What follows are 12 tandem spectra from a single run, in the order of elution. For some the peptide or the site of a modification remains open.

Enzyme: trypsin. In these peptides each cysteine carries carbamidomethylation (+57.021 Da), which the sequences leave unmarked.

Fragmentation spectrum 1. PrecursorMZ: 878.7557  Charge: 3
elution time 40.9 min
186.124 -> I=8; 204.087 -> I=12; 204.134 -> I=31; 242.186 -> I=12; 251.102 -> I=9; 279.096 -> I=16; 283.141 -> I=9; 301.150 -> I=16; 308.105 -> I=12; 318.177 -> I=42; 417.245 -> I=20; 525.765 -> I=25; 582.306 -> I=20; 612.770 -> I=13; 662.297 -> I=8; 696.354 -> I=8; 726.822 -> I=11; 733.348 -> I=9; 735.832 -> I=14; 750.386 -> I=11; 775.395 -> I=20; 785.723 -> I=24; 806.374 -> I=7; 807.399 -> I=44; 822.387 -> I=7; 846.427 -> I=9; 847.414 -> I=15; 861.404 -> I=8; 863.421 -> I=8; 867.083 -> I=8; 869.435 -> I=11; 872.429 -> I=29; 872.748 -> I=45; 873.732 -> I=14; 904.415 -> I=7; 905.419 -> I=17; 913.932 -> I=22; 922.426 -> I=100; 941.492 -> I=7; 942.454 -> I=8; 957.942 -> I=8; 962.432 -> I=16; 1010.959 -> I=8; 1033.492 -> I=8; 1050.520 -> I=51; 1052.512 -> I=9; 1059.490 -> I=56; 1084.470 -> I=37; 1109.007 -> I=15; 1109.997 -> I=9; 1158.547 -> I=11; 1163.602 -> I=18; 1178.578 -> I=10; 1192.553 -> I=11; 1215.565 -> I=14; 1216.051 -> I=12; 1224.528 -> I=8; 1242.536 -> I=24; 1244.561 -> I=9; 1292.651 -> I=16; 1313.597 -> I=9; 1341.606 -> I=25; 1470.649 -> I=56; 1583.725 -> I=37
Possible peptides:
1. YDTTQGRFDGTVELKDGGFEVNGK via the M+1 peak: 0.99
Annotation: 186.124: y_2-H2O; 204.134: y_2; 242.186: internal LK; 251.102: a_2; 279.096: b_2; 301.150: y_3-NH3; 318.177: y_3; 417.245: y_4; 525.765: y_10^2+; 582.306: y_11^2+; 612.770: b_11-H2O^2+; 662.297: b_12-H2O^2+; 696.354: y_13^2+; 726.822: b_13-H2O^2+; 733.348: y_7-NH3; 735.832: b_13^2+; 775.395: y_15^2+; 785.723: y_22^3+; 807.399: y_8; 847.414: b_15-H2O^2+; 872.748: precursor-NH3^3+; 904.415: y_9-H2O; 905.419: b_16-NH3^2+; 913.932: b_16^2+; 922.426: y_9; 962.432: b_18-NH3^2+; 1033.492: y_10-NH3; 1050.520: y_10; 1084.470: b_9; 1109.007: b_20^2+; 1158.547: b_21^2+; 1163.602: y_11; 1215.565: b_22^2+; 1224.528: b_11-H2O; 1242.536: b_11; 1292.651: y_12; 1341.606: b_12; 1470.649: b_13; 1583.725: b_14

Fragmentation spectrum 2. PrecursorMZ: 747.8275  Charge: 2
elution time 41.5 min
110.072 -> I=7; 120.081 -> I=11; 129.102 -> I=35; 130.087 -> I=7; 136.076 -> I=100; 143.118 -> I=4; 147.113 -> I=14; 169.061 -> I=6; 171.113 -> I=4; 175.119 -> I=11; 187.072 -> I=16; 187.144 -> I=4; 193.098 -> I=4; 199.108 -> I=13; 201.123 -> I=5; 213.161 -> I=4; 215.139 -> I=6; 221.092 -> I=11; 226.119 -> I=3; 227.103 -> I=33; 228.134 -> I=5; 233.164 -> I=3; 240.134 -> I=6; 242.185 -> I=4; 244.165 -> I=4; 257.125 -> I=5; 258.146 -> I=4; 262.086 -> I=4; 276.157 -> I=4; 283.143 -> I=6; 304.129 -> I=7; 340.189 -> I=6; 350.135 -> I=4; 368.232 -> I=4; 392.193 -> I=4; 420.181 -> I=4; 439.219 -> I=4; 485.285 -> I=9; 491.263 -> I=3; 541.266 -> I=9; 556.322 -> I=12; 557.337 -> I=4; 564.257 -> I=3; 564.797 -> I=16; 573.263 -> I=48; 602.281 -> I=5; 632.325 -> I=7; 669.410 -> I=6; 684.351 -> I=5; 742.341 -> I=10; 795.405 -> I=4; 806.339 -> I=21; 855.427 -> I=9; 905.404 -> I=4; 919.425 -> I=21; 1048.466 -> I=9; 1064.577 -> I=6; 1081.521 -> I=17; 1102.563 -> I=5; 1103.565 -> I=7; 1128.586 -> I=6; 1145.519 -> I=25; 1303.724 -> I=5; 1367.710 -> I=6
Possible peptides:
1. EGYPE[Methyl]VGM[Oxidation]YYEK: 0.70
Annotation: 129.102: y_1-H2O; 130.087: y_1-NH3; 136.076: Y immonium; 147.113: y_1; 169.061: b_2-H2O; 187.072: b_2; 193.098: internal GY-CO; 221.092: internal GY; 258.146: y_2-H2O; 276.157: y_2; 340.189: internal PE[Methyl]V; 350.135: b_3; 439.219: y_3; 541.266: y_9-CH4SO^2+; 564.257: y_9-H2O^2+; 573.263: y_9^2+; 602.281: y_4; 742.341: y_6-CH4SO; 806.339: y_6; 905.404: y_7; 1048.466: y_8; 1081.521: y_9-CH4SO; 1145.519: y_9

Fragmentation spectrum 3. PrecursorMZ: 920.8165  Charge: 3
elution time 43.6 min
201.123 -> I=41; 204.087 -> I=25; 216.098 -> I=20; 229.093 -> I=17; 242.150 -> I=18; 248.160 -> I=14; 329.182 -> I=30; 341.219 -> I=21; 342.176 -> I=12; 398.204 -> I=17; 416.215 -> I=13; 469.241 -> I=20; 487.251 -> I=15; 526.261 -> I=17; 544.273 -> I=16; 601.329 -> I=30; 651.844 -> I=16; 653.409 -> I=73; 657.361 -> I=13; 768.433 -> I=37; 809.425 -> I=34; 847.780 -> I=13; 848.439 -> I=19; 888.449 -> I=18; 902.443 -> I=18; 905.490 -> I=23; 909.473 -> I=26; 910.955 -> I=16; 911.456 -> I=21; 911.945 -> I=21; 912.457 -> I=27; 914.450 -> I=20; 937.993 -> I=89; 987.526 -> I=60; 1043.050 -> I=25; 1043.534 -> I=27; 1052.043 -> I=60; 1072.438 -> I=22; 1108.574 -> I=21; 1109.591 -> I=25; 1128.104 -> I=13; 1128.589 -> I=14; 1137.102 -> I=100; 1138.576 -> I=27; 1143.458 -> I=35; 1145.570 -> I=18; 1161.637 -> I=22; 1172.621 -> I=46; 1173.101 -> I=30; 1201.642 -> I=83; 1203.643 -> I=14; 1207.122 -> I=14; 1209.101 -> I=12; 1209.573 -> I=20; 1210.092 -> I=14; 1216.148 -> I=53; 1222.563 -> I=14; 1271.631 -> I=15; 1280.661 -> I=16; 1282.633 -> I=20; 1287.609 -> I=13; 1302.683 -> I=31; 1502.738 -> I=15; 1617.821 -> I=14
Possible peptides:
1. SLQSAGLEVGSITDVTPQAHN[Deamidated]GVRPPK via the M+1 peak: 0.90
Annotation: 201.123: b_2; 216.098: internal QS; 242.150: internal LQ; 329.182: b_3; 341.219: y_3; 398.204: b_4-H2O; 416.215: b_4; 469.241: b_5-H2O; 487.251: b_5; 526.261: b_6-H2O; 544.273: b_6; 601.329: y_11^2+; 651.844: y_12^2+; 653.409: y_6; 657.361: b_7; 768.433: y_7; 809.425: y_15^2+; 905.490: y_8; 909.473: y_17^2+; 937.993: y_18^2+; 987.526: y_19^2+; 1043.050: y_20-H2O^2+; 1043.534: y_20-NH3^2+; 1052.043: y_20^2+; 1108.574: y_21^2+; 1128.104: y_22-H2O^2+; 1128.589: y_22-NH3^2+; 1137.102: y_22^2+; 1172.621: y_23^2+; 1201.642: y_11; 1207.122: y_24-H2O^2+; 1210.092: b_24^2+; 1216.148: y_24^2+; 1271.631: y_25-NH3^2+; 1302.683: y_12; 1617.821: y_15

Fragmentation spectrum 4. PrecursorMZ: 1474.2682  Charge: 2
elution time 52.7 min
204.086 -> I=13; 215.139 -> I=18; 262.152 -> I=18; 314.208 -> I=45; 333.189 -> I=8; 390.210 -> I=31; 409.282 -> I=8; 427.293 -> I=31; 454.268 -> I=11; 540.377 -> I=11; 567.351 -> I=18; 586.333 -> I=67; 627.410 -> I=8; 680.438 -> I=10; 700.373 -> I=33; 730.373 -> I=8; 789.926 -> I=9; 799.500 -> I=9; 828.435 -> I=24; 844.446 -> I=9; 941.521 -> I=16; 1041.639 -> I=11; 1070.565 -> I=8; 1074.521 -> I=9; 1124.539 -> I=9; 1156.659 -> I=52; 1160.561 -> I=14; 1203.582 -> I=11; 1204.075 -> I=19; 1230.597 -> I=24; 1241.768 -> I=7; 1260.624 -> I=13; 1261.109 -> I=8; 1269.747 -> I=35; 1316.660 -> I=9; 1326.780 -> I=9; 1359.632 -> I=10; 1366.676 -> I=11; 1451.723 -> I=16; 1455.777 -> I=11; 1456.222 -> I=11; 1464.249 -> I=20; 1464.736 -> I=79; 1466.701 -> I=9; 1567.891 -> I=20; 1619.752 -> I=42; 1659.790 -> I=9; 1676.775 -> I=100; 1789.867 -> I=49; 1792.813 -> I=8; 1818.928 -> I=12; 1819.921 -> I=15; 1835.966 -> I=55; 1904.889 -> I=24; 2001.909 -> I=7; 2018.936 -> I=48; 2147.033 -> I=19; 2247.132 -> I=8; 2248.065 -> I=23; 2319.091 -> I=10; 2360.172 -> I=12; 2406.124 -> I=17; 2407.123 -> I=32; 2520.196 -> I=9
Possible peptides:
1. TLVLLSATKNDIGPYECEIQNPVGASR via the M+2 peak: 0.99
Annotation: 215.139: b_2; 262.152: y_2; 314.208: b_3; 333.189: y_3; 390.210: y_4; 409.282: b_4-H2O; 427.293: b_4; 540.377: b_5; 586.333: y_6; 627.410: b_6; 680.438: b_7-H2O; 700.373: y_7; 799.500: b_8; 828.435: y_8; 941.521: y_9; 1041.639: b_10; 1070.565: y_10; 1124.539: y_20^2+; 1156.659: b_11; 1203.582: y_22^2+; 1204.075: y_22^2+ isotope; 1230.597: y_11; 1269.747: b_12; 1316.660: y_24^2+; 1326.780: b_13; 1359.632: y_12; 1464.249: precursor-H2O^2+; 1464.736: precursor-NH3^2+; 1619.752: y_14; 1676.775: y_15; 1789.867: y_16; 1904.889: y_17; 2001.909: y_18-NH3; 2018.936: y_18; 2147.033: y_19; 2248.065: y_20; 2319.091: y_21; 2360.172: b_21; 2406.124: y_22; 2407.123: y_22 isotope

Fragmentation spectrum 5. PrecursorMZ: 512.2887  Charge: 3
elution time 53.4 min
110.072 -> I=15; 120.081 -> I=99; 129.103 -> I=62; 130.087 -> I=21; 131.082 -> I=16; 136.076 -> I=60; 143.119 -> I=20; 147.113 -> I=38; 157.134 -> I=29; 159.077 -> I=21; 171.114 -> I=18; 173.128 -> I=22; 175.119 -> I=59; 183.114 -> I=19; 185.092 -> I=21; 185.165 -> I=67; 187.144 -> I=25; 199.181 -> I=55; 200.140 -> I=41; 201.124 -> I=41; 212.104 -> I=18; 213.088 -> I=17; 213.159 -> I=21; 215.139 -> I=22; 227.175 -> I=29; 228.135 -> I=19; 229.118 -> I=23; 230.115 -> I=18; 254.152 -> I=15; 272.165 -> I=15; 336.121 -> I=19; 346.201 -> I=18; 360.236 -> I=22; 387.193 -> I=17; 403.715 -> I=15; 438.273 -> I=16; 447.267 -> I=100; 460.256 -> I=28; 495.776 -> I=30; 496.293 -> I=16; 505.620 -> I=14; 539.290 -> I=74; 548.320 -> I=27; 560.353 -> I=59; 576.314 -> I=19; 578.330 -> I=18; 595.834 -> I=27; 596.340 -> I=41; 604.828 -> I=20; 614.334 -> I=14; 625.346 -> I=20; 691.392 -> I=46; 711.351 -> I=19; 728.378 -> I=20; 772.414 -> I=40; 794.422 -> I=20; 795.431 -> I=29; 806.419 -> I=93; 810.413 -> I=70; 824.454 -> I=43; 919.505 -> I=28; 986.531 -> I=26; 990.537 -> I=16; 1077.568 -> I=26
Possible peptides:
1. TAGIIGTGKIGQAM[Oxidation]AK via the M+2 peak: 0.85
Annotation: 129.103: y_1-H2O; 130.087: y_1-NH3; 147.113: y_1; 200.140: y_2-H2O; 201.124: y_2-NH3; 212.104: b_3-H2O; 230.115: b_3; 438.273: b_5-H2O; 460.256: y_9^2+; 505.620: precursor-H2O^3+; 539.290: y_11^2+; 595.834: y_12^2+; 596.340: b_7-H2O; 919.505: y_9; 1077.568: y_11

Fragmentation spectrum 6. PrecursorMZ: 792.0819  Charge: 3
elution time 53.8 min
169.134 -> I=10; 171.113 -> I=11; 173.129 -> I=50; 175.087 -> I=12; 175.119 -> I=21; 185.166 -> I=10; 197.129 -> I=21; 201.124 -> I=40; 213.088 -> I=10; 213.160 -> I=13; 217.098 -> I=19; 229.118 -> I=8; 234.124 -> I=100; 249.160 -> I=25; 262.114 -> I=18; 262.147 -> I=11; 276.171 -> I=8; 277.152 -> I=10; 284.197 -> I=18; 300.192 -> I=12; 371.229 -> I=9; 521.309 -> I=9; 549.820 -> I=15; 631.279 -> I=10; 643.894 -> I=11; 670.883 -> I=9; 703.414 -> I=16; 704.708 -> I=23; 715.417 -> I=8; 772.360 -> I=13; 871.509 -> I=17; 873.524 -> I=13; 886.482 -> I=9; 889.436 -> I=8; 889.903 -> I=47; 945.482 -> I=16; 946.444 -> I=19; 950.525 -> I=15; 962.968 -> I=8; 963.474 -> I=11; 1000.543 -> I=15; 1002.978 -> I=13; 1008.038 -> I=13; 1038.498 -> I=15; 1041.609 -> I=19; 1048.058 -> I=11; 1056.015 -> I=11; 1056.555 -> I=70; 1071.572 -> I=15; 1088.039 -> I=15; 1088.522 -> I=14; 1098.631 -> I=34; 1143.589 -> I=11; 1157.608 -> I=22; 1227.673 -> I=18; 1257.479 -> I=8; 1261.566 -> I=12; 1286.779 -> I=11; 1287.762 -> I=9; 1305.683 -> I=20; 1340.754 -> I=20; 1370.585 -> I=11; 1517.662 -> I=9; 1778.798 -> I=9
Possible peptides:
1. NFPDGANGFILEGPAGLSVVKDR via the M+1 peak: 0.99
Annotation: 175.119: y_1; 234.124: a_2; 300.192: internal LSV; 521.309: y_10^2+; 549.820: y_11^2+; 670.883: y_13^2+; 703.414: y_6; 704.708: y_21^3+; 873.524: y_8; 886.482: y_17^2+; 950.525: y_19^2+; 1008.038: y_20^2+; 1041.609: y_10; 1048.058: y_21-NH3^2+; 1056.555: y_21^2+; 1098.631: y_11; 1227.673: y_12; 1340.754: y_13

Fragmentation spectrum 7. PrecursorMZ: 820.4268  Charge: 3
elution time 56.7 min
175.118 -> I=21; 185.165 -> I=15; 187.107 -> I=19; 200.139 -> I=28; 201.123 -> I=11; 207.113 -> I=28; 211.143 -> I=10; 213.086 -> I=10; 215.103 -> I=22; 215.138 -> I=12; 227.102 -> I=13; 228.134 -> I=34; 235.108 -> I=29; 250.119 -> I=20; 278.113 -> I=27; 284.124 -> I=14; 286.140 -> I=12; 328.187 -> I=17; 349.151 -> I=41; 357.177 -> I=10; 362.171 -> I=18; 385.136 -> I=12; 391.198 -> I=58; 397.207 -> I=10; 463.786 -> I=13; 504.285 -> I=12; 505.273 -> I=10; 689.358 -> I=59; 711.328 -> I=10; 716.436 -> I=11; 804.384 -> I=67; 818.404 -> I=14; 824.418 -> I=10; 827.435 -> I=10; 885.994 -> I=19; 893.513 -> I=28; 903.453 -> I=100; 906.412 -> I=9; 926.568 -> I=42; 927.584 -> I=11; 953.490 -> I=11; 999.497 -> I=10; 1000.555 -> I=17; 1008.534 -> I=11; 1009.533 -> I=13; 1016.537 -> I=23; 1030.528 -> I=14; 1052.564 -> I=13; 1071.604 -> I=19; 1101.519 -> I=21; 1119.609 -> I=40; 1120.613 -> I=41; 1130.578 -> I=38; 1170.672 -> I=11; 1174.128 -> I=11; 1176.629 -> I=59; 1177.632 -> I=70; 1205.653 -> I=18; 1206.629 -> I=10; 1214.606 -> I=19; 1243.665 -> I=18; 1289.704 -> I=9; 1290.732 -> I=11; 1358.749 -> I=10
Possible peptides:
1. NYLIGEQPDAIINIVDGTNIER via the M+2 peak: 0.99
Annotation: 175.118: y_1; 250.119: a_2; 278.113: b_2; 284.124: internal PDA; 328.187: internal IVD; 357.177: internal NIE; 391.198: b_3; 397.207: internal PDAI; 504.285: b_4; 689.358: y_6; 804.384: y_7; 818.404: b_7; 903.453: y_8; 1016.537: y_9; 1101.519: b_10; 1130.578: y_10; 1214.606: b_11; 1243.665: y_11

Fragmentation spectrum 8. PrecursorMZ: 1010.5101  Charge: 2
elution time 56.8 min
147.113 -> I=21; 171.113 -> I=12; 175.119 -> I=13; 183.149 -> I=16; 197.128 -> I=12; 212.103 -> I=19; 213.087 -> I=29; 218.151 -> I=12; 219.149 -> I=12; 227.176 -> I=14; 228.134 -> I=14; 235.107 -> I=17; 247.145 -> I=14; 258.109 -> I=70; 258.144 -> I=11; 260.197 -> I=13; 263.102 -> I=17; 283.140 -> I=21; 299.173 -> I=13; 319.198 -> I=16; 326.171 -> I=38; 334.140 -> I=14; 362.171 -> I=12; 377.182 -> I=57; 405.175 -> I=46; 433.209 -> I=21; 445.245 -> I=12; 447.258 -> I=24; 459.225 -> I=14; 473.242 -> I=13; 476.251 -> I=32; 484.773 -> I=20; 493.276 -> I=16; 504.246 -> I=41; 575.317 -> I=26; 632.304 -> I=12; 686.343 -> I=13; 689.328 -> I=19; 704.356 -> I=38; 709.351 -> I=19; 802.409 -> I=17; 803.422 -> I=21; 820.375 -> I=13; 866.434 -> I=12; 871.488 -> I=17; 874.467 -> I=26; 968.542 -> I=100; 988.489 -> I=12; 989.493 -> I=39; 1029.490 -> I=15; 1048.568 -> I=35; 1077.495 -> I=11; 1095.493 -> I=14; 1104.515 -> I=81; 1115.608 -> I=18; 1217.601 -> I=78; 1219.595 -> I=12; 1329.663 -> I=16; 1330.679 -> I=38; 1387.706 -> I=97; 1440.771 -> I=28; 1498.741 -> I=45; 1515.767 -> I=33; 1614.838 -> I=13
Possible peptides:
1. AADFVQGLIDDAVEQGATAK via the M+1 peak: 0.99
Annotation: 147.113: y_1; 171.113: internal GL; 218.151: y_2; 219.149: internal FV-CO; 227.176: internal LI; 228.134: internal VQ; 235.107: internal DF-CO; 247.145: internal FV; 258.109: b_3; 263.102: internal DF; 299.173: internal QGL; 319.198: y_3; 334.140: internal ADF; 362.171: internal DFV; 377.182: a_4; 405.175: b_4; 433.209: internal ADFV; 447.258: y_5; 476.251: a_5; 504.246: b_5; 575.317: y_6; 632.304: b_6; 686.343: y_7-H2O; 689.328: b_7; 704.356: y_7; 802.409: b_8; 803.422: y_8; 874.467: y_9; 989.493: y_10; 1104.515: y_11; 1217.601: y_12; 1330.679: y_13; 1387.706: y_14; 1498.741: y_15-NH3; 1515.767: y_15; 1614.838: y_16

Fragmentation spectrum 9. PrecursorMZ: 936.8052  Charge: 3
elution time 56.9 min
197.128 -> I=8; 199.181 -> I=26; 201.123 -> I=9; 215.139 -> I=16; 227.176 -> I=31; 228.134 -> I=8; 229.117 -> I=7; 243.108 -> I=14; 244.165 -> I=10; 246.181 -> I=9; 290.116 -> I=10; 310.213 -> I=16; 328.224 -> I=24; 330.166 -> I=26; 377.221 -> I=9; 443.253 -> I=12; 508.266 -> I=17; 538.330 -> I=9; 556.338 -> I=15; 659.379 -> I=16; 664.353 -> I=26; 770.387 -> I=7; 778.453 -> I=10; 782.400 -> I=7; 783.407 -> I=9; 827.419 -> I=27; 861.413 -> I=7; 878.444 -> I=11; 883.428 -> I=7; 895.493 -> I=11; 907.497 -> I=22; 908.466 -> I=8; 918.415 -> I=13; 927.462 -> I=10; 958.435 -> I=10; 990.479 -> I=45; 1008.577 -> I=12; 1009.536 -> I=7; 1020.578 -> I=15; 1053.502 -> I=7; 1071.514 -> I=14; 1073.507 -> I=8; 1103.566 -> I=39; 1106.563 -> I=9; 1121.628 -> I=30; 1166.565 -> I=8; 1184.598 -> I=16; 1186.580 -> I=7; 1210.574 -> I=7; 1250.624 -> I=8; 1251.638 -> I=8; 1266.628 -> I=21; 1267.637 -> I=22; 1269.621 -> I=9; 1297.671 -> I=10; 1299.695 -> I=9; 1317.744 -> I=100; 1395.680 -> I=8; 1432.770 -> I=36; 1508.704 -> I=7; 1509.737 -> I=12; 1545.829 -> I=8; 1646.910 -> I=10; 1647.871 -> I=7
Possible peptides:
1. GMTPDQAKEILLNQYLYYGVMMVK via the M+3 peak: 0.95
Annotation: 246.181: y_2; 290.116: b_3; 377.221: y_3; 508.266: y_4; 664.353: y_6; 770.387: b_14^2+; 827.419: y_7; 908.466: b_16^2+; 958.435: b_9; 990.479: y_8; 1053.502: b_10-H2O; 1071.514: b_10; 1103.566: y_9; 1184.598: b_11; 1266.628: y_10; 1267.637: y_10 isotope; 1297.671: b_12

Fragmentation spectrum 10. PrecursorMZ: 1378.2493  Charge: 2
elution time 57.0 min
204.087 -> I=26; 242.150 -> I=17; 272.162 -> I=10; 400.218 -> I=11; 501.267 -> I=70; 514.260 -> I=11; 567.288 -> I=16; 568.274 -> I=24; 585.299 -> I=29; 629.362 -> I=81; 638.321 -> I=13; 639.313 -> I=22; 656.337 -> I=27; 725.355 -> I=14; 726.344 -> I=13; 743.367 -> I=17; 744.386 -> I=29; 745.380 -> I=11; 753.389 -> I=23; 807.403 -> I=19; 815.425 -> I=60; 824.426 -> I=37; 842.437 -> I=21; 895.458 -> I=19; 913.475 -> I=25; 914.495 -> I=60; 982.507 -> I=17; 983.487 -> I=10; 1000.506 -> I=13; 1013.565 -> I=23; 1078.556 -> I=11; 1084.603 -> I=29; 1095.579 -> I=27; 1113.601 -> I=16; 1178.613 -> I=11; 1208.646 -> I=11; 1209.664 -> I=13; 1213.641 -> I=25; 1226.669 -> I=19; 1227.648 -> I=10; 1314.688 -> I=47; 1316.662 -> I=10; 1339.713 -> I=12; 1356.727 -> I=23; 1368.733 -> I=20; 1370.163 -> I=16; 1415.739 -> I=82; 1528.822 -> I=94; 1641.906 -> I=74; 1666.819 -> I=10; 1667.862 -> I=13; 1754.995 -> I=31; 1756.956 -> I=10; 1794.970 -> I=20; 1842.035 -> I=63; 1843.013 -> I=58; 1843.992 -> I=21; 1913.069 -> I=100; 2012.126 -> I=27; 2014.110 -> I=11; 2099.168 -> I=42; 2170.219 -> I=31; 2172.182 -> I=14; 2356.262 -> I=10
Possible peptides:
1. SALQNAASVASLILTTEAVVADKPEQK via the M+1 peak: 0.99
Annotation: 242.150: internal LQ; 272.162: b_3; 400.218: b_4; 501.267: y_4; 514.260: b_5; 567.288: b_6-H2O; 568.274: b_6-NH3; 585.299: b_6; 629.362: y_5; 638.321: b_7-H2O; 639.313: b_7-NH3; 656.337: b_7; 725.355: b_8-H2O; 726.344: b_8-NH3; 743.367: b_8; 744.386: y_6; 815.425: y_7; 824.426: b_9-H2O; 842.437: b_9; 895.458: b_10-H2O; 913.475: b_10; 914.495: y_8; 983.487: b_11-NH3; 1000.506: b_11; 1013.565: y_9; 1084.603: y_10; 1095.579: b_12-H2O; 1113.601: b_12; 1213.641: y_11; 1226.669: b_13; 1314.688: y_12; 1368.733: precursor-H2O^2+; 1415.739: y_13; 1528.822: y_14; 1641.906: y_15; 1754.995: y_16; 1842.035: y_17; 1913.069: y_18; 2012.126: y_19; 2099.168: y_20; 2170.219: y_21

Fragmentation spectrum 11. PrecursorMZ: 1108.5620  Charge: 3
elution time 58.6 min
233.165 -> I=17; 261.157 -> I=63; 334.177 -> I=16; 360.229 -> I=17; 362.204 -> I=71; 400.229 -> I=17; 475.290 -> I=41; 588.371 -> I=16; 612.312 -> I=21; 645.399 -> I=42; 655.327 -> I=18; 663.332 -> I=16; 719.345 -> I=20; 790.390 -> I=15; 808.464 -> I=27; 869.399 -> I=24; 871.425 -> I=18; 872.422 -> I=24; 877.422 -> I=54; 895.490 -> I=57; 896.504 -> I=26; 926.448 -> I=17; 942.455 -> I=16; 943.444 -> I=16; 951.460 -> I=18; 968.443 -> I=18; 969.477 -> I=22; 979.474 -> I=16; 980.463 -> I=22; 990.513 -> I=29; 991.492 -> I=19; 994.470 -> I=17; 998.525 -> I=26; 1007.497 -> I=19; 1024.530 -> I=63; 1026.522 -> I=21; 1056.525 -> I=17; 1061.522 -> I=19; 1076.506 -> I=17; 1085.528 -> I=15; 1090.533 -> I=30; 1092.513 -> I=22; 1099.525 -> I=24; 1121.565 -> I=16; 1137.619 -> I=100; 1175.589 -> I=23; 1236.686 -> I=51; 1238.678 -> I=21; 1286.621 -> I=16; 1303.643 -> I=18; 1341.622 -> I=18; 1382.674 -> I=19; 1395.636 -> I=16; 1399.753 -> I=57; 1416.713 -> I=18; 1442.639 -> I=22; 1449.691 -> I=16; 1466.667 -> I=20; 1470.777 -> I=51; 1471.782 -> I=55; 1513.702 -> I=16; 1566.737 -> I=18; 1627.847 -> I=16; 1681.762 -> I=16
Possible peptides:
1. GLTSDTYELKDGDAVDGIAYVIESYGLITNK via the M+3 peak: 0.99
Annotation: 261.157: y_2; 334.177: internal AYV; 362.204: y_3; 475.290: y_4; 588.371: y_5; 645.399: y_6; 808.464: y_7; 869.399: b_17^2+; 895.490: y_8; 980.463: b_9; 1007.497: y_9-NH3; 1024.530: y_9; 1090.533: b_10-H2O; 1092.513: b_21^2+; 1137.619: y_10; 1236.686: y_11; 1395.636: b_13; 1399.753: y_12; 1466.667: b_14; 1470.777: y_13; 1471.782: y_13 isotope

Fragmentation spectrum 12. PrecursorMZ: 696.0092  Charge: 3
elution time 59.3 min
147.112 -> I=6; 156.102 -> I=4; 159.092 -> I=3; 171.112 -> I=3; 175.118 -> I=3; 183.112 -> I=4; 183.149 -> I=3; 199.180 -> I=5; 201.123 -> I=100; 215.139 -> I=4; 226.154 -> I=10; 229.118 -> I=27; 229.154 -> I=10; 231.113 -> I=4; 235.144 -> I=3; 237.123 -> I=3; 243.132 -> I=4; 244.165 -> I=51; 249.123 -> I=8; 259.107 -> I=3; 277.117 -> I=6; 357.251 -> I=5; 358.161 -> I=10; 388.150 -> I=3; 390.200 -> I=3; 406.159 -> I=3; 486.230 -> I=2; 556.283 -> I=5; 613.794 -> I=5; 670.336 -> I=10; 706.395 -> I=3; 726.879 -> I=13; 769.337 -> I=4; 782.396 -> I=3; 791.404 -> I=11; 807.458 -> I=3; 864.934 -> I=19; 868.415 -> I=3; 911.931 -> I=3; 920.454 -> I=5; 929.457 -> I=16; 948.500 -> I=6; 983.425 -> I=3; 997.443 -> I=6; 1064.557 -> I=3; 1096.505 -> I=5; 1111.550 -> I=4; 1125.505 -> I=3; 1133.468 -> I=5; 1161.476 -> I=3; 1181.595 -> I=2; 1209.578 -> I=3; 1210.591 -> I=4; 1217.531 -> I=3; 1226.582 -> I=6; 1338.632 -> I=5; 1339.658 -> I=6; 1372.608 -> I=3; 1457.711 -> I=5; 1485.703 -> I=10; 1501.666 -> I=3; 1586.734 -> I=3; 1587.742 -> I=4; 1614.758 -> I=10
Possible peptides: not identified